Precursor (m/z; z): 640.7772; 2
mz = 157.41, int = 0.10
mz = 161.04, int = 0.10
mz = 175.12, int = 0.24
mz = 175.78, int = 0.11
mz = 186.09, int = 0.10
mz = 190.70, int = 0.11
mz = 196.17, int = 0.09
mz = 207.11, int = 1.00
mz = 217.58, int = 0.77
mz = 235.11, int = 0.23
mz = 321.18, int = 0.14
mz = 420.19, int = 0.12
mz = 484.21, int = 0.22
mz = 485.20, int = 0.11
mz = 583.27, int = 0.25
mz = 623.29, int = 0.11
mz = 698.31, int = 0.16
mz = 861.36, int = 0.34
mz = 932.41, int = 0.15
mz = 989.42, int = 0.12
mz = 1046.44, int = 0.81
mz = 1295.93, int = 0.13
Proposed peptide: AYGGAYDVM[+31.9898]SSK [probable, 90%]
Modifications: dioxidation on M9
Formula: C54H81N13O21S
Mass error: +0.6 ppm
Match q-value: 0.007
Protein: Propionyl-CoA carboxylase beta chain, mitochondrial (PCCB, P05166)
Residues: 434-445
Measured neutral mass: 1279.540 Da
Order not shown by the fragments: A1-Y2, S10-K12
Peaks accounted for:
mz = 157.41, int = 0.10, label = ?
mz = 161.04, int = 0.10, label = ?
mz = 175.12, int = 0.24, label = ?
mz = 175.78, int = 0.11, label = ?
mz = 186.09, int = 0.10, label = internal GGA
mz = 190.70, int = 0.11, label = ?
mz = 196.17, int = 0.09, label = ?
mz = 207.11, int = 1.00, label = a2
mz = 217.58, int = 0.77, label = ?
mz = 235.11, int = 0.23, label = b2
mz = 321.18, int = 0.14, label = y3
mz = 420.19, int = 0.12, label = b5
mz = 484.21, int = 0.22, label = y4
mz = 485.20, int = 0.11, label = ?
mz = 583.27, int = 0.25, label = y5
mz = 623.29, int = 0.11, label = ?
mz = 698.31, int = 0.16, label = y6
mz = 861.36, int = 0.34, label = y7
mz = 932.41, int = 0.15, label = y8
mz = 989.42, int = 0.12, label = y9
mz = 1046.44, int = 0.81, label = y10
mz = 1295.93, int = 0.13, label = ?

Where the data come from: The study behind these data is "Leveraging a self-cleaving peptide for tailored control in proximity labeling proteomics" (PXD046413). The sample originates from Homo sapiens. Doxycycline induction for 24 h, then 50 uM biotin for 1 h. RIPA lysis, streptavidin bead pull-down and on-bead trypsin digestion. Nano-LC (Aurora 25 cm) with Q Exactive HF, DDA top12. Experimental condition: material: cells; extract: streptavidin pull-down of biotinylated proteins. For digestion, trypsin was used. Data were collected on Q Exactive HF. Processing: isotope clusters collapsed and converted to charge 1; other peaks left as measured.